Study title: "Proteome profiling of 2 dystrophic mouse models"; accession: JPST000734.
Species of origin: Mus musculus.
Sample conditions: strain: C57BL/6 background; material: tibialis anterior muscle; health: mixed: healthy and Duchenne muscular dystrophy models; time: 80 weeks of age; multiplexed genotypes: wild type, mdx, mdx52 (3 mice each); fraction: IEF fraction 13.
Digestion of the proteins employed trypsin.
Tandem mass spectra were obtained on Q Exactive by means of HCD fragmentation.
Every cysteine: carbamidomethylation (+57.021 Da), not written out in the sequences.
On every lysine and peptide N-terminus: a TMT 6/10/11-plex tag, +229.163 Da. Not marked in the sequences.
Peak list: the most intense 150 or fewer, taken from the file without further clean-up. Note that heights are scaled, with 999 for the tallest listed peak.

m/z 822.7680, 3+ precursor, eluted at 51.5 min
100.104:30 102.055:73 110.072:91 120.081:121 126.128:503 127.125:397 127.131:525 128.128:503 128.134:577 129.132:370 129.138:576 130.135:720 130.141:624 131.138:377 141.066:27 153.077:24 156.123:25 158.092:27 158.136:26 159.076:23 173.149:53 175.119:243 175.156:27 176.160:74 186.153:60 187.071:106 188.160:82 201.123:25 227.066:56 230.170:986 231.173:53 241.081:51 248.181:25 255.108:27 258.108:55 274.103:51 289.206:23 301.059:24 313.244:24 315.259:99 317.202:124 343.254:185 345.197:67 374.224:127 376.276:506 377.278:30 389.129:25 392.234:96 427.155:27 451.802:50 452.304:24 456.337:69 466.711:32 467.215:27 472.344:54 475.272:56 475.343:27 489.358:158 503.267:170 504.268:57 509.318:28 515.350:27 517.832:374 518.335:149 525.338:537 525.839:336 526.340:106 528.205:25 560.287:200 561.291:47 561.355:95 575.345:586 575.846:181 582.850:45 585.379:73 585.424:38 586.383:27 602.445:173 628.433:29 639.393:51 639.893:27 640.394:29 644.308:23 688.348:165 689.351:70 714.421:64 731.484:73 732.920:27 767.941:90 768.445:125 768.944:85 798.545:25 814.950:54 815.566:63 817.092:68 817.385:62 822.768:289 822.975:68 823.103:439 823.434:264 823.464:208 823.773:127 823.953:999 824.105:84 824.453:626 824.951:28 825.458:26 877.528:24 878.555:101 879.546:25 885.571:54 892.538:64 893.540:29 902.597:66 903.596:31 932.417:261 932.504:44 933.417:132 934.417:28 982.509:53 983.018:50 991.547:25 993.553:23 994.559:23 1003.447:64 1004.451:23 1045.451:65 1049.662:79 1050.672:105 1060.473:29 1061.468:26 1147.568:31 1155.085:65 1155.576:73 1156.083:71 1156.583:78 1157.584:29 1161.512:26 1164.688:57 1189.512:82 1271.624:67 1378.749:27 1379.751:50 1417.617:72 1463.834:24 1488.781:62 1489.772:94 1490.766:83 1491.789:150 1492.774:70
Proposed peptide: SGEGQEDAGELDFSGLLKR (very high)
Molecular formula: C100[13C]8H174N26[15N]2O37
Intensity explained: 60%
Backbone bonds with an ion: 15 of 18
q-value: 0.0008
Protein match: Myosin-binding protein C, slow-type (Mybpc1, A0A571BEN1)
Location: 165-183
Measured neutral mass: 2465.282 Da
Order taken from the database: G15-K18
Fragment matches:
| m/z | ion |
|---|---|
| 175.12 | y1 |
| 815.57 | y5 |
| 902.60 | y6 |
| 451.80 | y6^2+ |
| 1049.66 | y7 |
| 525.34 | y7^2+ |
| 1164.69 | y8 |
| 582.85 | y8^2+ |
| 639.39 | y9^2+ |
| 1463.83 | y11 |
| 767.94 | y12^2+ |
| 982.51 | y16^2+ |
| 317.20 | b1 |
| 374.22 | b2 |
| 503.27 | b3 |
| 560.29 | b4 |
| 688.35 | b5 |
| 817.39 | b6 |
| 932.42 | b7 |
| 1003.45 | b8 |
| 1060.47 | b9 |
| 1189.51 | b10 |
| 1417.62 | b12 |
| 158.09 | y1-NH3 |
| 515.35 | y2-NH3 |
| 628.43 | y3-NH3 |
| 798.55 | y5-NH3 |
| 885.57 | y6-NH3 |
| 289.21 | a1 |
| 475.27 | a3 |
| 817.09 | prec-NH3^3+ |
| 822.77 | prec^3+ |
| 258.11 | int AGE |
| 102.06 | Imm-E |
| 120.08 | Imm-F |
| 230.17 | tag ion |
| 126.13 | reporter ion |
| 127.13 | reporter ion |
| 127.13 | reporter ion |
| 128.13 | reporter ion |
| 128.13 | reporter ion |
| 129.13 | reporter ion |
| 129.14 | reporter ion |
| 130.14 | reporter ion |
| 130.14 | reporter ion |
| 131.14 | reporter ion |
| 231.17 | tag ion isotope |
| 452.30 | y6^2+ isotope |
| 504.27 | b3 isotope |
| 525.84 | y7^2+ isotope |
| 526.34 | y7^2+ 2nd isotope |
| 561.29 | b4 isotope |
| 639.89 | y9^2+ isotope |
| 640.39 | y9^2+ 2nd isotope |
| 689.35 | b5 isotope |
| 768.45 | y12^2+ isotope |
| 768.94 | y12^2+ 2nd isotope |
| 823.10 | prec^3+ isotope |
| 823.43 | prec^3+ 2nd isotope |
| 823.77 | prec^3+ 3rd isotope |
| 903.60 | y6 isotope |
| 933.42 | b7 isotope |
| 934.42 | b7 2nd isotope |
| 983.02 | y16^2+ isotope |
| 1004.45 | b8 isotope |
| 1061.47 | b9 isotope |